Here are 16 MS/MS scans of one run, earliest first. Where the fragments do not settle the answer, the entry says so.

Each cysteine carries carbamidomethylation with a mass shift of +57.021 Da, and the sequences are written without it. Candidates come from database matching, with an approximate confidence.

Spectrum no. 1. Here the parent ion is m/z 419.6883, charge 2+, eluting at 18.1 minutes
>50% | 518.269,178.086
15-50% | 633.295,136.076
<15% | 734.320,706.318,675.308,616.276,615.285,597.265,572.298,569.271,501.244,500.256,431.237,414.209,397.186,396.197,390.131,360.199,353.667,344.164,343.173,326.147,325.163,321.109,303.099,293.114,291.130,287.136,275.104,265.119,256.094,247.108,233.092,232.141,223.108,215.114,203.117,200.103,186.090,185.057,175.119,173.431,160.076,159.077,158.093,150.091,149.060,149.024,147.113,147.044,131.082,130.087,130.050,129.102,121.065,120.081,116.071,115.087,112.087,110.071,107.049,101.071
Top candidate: [Acetyl]-YDSAQGR - 0.85
Bond coverage: 6 of 6
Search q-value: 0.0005
Taxon: Fusobacterium nucleatum
Precursor neutral mass: 837.362 Da
Order not shown by the fragments: none
What each peak is: y1 175.119, y2 232.141, y3 360.199, y4 431.237, y5 518.269, y6 633.295, b2 321.109, y1-NH3 158.093, y2-NH3 215.114, y3-NH3 343.173, y4-NH3 414.209, y5-H2O 500.256, y5-NH3 501.244, y6-H2O 615.285, b2-H2O 303.099, b3-H2O 390.131, a1 178.086, a2 293.114, int. SA-CO 131.082, int. SA 159.077, int. AQ 200.103, int. SAQ 287.136, Imm-Q 101.071, Imm-R-NH3 112.087, Imm-Y 136.076

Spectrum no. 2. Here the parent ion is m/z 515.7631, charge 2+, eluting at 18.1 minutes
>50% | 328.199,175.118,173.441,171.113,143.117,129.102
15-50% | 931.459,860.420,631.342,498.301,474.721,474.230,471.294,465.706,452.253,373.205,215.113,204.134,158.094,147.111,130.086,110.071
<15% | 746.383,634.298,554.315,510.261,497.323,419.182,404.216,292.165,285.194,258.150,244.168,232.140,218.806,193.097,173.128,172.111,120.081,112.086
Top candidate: VAGGN[Deamidated]NIAEGK - 0.95
Bond coverage: 7 of 10
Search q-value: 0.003
Taxon: Fusobacterium nucleatum
Precursor neutral mass: 1029.512 Da
Order not shown by the fragments: N6-I7, A8-E9
What each peak is: y1 147.111, y2 204.134, y4 404.216, y6 631.342, y7 746.383, y9 860.420, y10 931.459, b2 171.113, y1-H2O 129.102, y1-NH3 130.086, a2 143.117

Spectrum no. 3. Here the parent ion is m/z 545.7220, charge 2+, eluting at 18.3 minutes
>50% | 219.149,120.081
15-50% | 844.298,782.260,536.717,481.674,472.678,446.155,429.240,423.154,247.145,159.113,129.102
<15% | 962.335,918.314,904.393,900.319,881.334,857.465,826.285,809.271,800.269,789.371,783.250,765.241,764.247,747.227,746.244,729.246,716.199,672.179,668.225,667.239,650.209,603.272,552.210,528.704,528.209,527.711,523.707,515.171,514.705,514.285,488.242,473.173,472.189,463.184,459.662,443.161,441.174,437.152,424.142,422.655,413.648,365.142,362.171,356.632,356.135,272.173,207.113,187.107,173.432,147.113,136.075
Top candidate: FVDDEQTAK with a calcium ion in place of two protons (+37.947 Da) (unlocalised) - 0.90
Taxon: Fusobacterium nucleatum
Precursor neutral mass: 1089.429 Da
What each peak is: y1 147.113, y6++ 365.142, y7 844.298, y7++ 422.655, y8++ 472.189, b2 247.145, b3 362.171, y1-H2O 129.102, y6-H2O++ 356.135, y6-NH3++ 356.632, y7-H2O 826.285, y7-H2O++ 413.648, y8-H2O++ 463.184, a2 219.149, p-H2O++ 536.717, Imm-F 120.081

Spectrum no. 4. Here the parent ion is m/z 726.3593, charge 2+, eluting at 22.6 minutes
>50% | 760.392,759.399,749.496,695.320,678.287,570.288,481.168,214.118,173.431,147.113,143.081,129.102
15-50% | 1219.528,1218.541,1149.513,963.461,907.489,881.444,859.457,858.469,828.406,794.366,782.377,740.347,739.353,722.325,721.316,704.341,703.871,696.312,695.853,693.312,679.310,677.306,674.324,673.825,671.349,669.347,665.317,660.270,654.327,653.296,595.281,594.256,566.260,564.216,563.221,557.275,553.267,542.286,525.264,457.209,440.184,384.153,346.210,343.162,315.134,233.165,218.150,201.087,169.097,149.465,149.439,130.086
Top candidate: AAAENIVPNTTGAAK plus an aluminium ion in place of three protons (+23.958 Da), site not determined - 0.90
Taxon: Fusobacterium nucleatum
Precursor neutral mass: 1450.704 Da
What each peak is: y1 147.113, y2 218.150, y4 346.210, y8 759.399, y9 858.469, b2 143.081, b3 214.118, b5 481.168, b7 693.312, y1-H2O 129.102, y1-NH3 130.086, a7 665.317

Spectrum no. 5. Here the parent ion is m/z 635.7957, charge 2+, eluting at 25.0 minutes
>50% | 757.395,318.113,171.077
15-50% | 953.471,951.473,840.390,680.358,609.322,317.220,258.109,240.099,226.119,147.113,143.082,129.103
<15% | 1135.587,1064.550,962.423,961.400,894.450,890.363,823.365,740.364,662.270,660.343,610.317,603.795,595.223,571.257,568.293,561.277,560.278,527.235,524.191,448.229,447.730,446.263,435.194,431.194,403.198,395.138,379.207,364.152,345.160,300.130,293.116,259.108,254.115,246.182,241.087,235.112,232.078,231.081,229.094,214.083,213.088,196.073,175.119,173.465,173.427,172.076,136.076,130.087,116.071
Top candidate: [Delta:H(2)C(2)]-SGM[Oxidation]LCAYEAVK - 0.90
Bond coverage: 9 of 10
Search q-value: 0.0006
Taxon: Fusobacterium nucleatum
Precursor neutral mass: 1269.577 Da
Order not shown by the fragments: S1-G2
What each peak is: y1 147.113, y2 246.182, y3 317.220, y4 446.263, y5 609.322, y6 680.358, y7 840.390, y8 953.471, b2 171.077, b3 318.113, b4 431.194, b6 662.270, y1-H2O 129.103, y1-NH3 130.087, y7-NH3 823.365, b3-CH4SO 254.115, a2 143.082, p-CH4SO++ 603.795, int. YE 293.116, int. LCA 345.160, int. AYE 364.152, int. CAY 395.138, Imm-Y 136.076

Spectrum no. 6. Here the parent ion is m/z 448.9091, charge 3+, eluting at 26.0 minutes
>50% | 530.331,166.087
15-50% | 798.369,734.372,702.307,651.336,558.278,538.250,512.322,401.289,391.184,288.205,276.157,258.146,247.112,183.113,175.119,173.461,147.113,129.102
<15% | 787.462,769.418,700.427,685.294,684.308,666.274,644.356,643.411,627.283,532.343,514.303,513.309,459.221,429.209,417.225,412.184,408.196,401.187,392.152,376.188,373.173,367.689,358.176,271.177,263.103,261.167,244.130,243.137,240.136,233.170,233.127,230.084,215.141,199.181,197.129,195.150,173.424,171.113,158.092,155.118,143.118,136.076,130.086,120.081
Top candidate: KN[Deamidated]NAESGIELLR - 0.95; KNN[Deamidated]AESGIELLR - 0.05
Bond coverage: 10 of 11
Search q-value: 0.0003
Taxon: Fusobacterium nucleatum
Precursor neutral mass: 1343.705 Da
Order not shown by the fragments: K1-N2
What each peak is for the leading candidate: y1 175.119, y2 288.205, y3 401.289, y4 530.331, y5 643.411, y6 700.427, y7 787.462, b2 244.130, b3 358.176, b4 429.209, b7 702.307, b8++ 408.196, y1-NH3 158.092, y2-NH3 271.177, y4-H2O 512.322, y4-NH3 513.309, b4-NH3 412.184, b6-H2O 627.283, b7-H2O 684.308, b8-NH3 798.369, int. SGI-H2O 240.136, int. SGI 258.146

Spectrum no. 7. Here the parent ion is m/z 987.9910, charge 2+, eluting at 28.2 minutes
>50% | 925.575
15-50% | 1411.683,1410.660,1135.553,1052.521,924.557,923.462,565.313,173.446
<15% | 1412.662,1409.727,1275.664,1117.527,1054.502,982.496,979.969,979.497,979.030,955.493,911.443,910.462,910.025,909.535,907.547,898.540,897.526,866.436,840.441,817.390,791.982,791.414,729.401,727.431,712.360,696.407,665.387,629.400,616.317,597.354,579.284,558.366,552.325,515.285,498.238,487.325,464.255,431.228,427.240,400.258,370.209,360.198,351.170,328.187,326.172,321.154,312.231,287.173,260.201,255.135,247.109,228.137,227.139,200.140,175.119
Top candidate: EVTPAWRPN[Deamidated]GSVDVQYR - 0.70
Precursor neutral mass: 1973.967 Da
What each peak is: y1 175.119, y4 565.313, y7 866.436, y8 923.462, y10 1135.553, b7 840.441, b9 1052.521, b13 1410.660, y2-NH3 321.154, y10-H2O 1117.527

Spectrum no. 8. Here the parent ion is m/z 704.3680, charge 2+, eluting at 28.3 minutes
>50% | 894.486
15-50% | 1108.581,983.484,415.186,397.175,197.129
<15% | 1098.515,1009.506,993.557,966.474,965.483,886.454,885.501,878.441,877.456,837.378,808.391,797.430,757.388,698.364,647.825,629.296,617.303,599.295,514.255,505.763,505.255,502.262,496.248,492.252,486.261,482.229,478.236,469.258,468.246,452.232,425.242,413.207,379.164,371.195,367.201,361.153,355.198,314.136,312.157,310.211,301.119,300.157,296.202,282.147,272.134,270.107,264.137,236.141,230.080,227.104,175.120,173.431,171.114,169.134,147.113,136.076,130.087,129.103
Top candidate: [Acetyl]-EKDVPVVFYNR - 0.80; EK[Acetyl]DVPVVFYNR - 0.05
Taxon: Fusobacterium nucleatum
Precursor neutral mass: 1406.721 Da
What each peak is for the leading candidate: y1 175.120, y3 452.232, y4 599.295, y5 698.364, y6 797.430, y7 894.486, y8 993.557, y9 1108.581, b2 300.157, b3 415.186, b4 514.255, y2-NH3 272.134, y7-NH3 877.456, b2-H2O 282.147, b3-H2O 397.175, b4-H2O 496.248, a4 486.261, int. VP-CO 169.134, int. VP 197.129, int. DVP 312.157, Imm-Y 136.076

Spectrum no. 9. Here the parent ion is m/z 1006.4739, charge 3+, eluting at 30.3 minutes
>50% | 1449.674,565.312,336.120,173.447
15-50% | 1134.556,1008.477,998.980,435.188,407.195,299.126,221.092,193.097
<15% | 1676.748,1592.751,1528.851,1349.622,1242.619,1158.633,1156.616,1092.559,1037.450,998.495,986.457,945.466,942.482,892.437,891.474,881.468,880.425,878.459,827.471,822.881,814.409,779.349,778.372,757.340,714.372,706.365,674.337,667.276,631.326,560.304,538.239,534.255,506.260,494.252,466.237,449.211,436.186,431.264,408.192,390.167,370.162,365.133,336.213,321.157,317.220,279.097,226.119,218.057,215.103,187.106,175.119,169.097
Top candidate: GYDVVCGFANDNINKETIDIM[Oxidation]AENGIK with an M+1 precursor - 0.90
Bond coverage: 9 of 26
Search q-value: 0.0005
Taxon: Fusobacterium nucleatum
Precursor neutral mass: 3016.400 Da (M+1 peak)
Order not shown by the fragments: G1-Y2, C6-D19, M21-A22, G25-K27
What each peak is: y3 317.220, y4 431.264, y5 560.304, y7 778.372, y8 891.474, b2 221.092, b3 336.120, b4 435.188, b5 534.255, y11-CH4SO 1156.616, a2 193.097, a4 407.195, a5 506.260

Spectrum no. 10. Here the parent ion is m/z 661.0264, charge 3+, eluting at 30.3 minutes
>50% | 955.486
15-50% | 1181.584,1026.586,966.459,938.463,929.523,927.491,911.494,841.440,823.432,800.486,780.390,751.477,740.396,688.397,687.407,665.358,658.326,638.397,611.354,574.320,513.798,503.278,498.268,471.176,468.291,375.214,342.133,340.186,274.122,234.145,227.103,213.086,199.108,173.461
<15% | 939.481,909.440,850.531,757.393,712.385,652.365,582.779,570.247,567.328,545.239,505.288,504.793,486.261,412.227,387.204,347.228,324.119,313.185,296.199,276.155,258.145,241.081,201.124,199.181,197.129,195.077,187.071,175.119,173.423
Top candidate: [Acetyl]-VRAELETNPELLAQVEK - 0.50
Precursor neutral mass: 1980.057 Da
What each peak is: y2 276.155, y4 503.278, y5 574.320, y6 687.407, y7 800.486, y8 929.523, y9 1026.586, y9++ 513.798, b4 498.268, b5 611.354, b6 740.396, b7 841.440, b8 955.486, b10 1181.584, y2-H2O 258.145, y4-NH3 486.261, y9-H2O++ 504.793, y9-NH3++ 505.288, y16-H2O++ 911.494, b7-H2O 823.432, b8-NH3 938.463, b10-NH3++ 582.779, a8 927.491, int. PE-CO 199.108, int. PE 227.103, int. LAQ 313.185, int. PEL 340.186, int. PELLAQ 652.365

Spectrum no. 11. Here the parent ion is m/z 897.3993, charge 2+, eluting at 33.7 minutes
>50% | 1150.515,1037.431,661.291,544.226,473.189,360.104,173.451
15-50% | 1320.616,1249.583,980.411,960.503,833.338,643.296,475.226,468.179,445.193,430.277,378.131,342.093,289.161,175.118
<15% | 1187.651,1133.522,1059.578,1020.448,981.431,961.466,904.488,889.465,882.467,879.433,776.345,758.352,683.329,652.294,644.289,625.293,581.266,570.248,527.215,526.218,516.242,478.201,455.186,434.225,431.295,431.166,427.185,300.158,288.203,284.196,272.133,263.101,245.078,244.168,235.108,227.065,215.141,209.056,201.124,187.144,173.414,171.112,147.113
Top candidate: [Carbamyl]-DSDIAVLGFGDGEGENR - 0.50
Precursor neutral mass: 1792.784 Da
What each peak is: y1 175.118, y2 289.161, y4 475.226, y6 661.291, y8 833.338, y9 980.411, y10 1037.431, y11 1150.515, y12 1249.583, y12++ 625.293, y13 1320.616, b6 644.289, b9 961.466, b11 1133.522, y2-NH3 272.133, y13-NH3++ 652.294, b5-H2O 527.215, int. IAV 284.196, int. DIA 300.158

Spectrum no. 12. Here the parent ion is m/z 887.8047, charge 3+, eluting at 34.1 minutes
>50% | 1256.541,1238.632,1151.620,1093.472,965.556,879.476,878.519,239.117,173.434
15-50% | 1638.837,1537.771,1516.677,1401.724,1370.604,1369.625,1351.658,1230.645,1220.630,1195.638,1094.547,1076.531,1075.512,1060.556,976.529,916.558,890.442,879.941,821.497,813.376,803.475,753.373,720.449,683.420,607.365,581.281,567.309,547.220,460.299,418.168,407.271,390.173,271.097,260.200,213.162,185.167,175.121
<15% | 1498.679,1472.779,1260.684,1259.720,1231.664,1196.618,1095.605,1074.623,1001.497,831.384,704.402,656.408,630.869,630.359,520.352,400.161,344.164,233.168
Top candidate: LVSDKLFISANAYSGESGTIFSVVR with an M+1 precursor - 0.99
Bond coverage: 16 of 24
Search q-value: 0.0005
Taxon: Fusobacterium nucleatum
Precursor neutral mass: 2660.392 Da (M+1 peak)
Order not shown by the fragments: L1-V2, S3-L6, S9-A10, G15-E16, S22-V24
What each peak is: y1 175.121, y4 460.299, y5 607.365, y6 720.449, y7 821.497, y8 878.519, y9 965.556, y11 1151.620, y12 1238.632, y13 1401.724, y14 1472.779, b2 213.162, b6 656.408, b7 803.475, b8 916.558, b10 1074.623, b12 1259.720, b12++ 630.359, y11-H2O++ 567.309, y12-H2O 1220.630, a2 185.167

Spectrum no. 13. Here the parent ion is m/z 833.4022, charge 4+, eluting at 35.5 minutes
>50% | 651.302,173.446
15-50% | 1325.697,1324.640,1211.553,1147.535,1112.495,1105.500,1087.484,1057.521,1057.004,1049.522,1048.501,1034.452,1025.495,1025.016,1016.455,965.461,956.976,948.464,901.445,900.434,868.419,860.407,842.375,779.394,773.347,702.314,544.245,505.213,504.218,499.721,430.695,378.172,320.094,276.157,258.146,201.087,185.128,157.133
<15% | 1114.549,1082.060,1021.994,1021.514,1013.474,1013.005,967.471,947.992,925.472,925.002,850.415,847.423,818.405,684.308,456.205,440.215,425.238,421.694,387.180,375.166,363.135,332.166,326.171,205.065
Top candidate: IAM[Oxidation]GDPTASSSAIAELTNMLLVM[Dioxidation]GEKPYDEK - 0.60; IAM[Oxidation]GDPTASSSAIAELTNM[Dioxidation]LLVMGEKPYDEK - 0.25
Taxon: Fusobacterium nucleatum
Precursor neutral mass: 3329.580 Da
What each peak is for the leading candidate: y2 276.157, y5 651.302, y6 779.394, y8 965.461, y15++ 900.434, y16++ 956.976, y18++ 1057.004, b2 185.128, b3 332.166, b5 504.218, b7 702.314, b8 773.347, b11 1034.452, b12 1105.500, y2-H2O 258.146, y16-NH3++ 948.464, y18-NH3++ 1048.501, b5-CH4SO 440.215, b7-H2O 684.308, b9-H2O 842.375, b12-H2O 1087.484, a2 157.133, int. AE 201.087, int. M[Oxidation]G 205.065, int. M[Oxidation]GD 320.094

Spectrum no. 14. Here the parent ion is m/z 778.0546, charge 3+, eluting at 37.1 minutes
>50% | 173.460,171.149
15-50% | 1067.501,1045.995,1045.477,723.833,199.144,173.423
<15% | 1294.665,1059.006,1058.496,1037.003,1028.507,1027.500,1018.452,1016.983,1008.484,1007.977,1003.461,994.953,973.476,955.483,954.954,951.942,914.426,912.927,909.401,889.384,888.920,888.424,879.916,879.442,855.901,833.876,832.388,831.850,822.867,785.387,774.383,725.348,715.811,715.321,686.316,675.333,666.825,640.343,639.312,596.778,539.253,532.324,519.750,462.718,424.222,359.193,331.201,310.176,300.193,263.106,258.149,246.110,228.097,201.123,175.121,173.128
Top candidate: VVTSGIITDNPGLLEVFDNYK and a potassium ion in place of a proton (+37.956 Da), position not fixed by the fragments - 0.90
Taxon: Fusobacterium nucleatum
Precursor neutral mass: 2331.142 Da
What each peak is: y2 310.176, y3 424.222, y4 539.253, y5 686.316, y6 785.387, y7 914.426, y8 1027.500, y11 1294.665, y15++ 888.424, y17++ 973.476, y18++ 1016.983, y19++ 1067.501, b2 199.144, b3 300.193, y11-NH3++ 639.312, y14-H2O++ 822.867, y15-NH3++ 879.916, y18-H2O++ 1007.977, y18-NH3++ 1008.484, y19-H2O++ 1058.496, y19-NH3++ 1059.006, a2 171.149, int. VT-CO 173.128, int. VT 201.123, int. TSG-H2O 228.097, int. TSG 246.110, int. TSGI 359.193, y15++ isotope 888.920, y8 isotope 1028.507

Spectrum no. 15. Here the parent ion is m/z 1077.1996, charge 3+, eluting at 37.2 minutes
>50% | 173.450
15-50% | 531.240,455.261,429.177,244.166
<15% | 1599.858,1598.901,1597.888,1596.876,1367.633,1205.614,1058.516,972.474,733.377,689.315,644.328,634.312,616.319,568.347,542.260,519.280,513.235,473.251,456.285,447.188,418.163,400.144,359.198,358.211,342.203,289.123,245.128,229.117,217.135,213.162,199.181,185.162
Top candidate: IIGDSSAIPFIN[Deamidated]GFNFDSM[Oxidation]EDVFKLPNPK - 0.50; IIGDSSAIPFINGFN[Deamidated]FDSM[Oxidation]EDVFKLPNPK - 0.05
Precursor neutral mass: 3228.577 Da
What each peak is for the leading candidate: y2 244.166, y3 358.211, y4 455.261, y5 568.347, y16++ 972.474, b7 644.328, a2 199.181

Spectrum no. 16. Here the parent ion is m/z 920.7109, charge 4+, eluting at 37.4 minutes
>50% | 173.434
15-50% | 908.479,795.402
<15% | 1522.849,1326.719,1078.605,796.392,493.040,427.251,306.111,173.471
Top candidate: TGM[Oxidation]LTYGLQEAGFYDHDLKPVFTGLIGYVDSVR with an M+1 precursor - 0.60
Precursor neutral mass: 3678.814 Da (M+1 peak)
What each peak is: y7 795.402, y8 908.479, y10 1078.605, y12 1326.719, y14 1522.849, b3 306.111

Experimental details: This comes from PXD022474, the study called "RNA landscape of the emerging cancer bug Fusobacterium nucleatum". The sample analysed here came from Fusobacterium nucleatum subsp. nucleatum ATCC 23726. Proteins alkylated, acetone precipitated and trypsin digested; peptides desalted and analysed by nano LC-MS/MS on an Orbitrap Fusion with PicoView ion source. The sample: strain: ATCC 23726. The sample was digested using trypsin. Tandem mass spectra were obtained on Orbitrap Fusion by means of HCD fragmentation.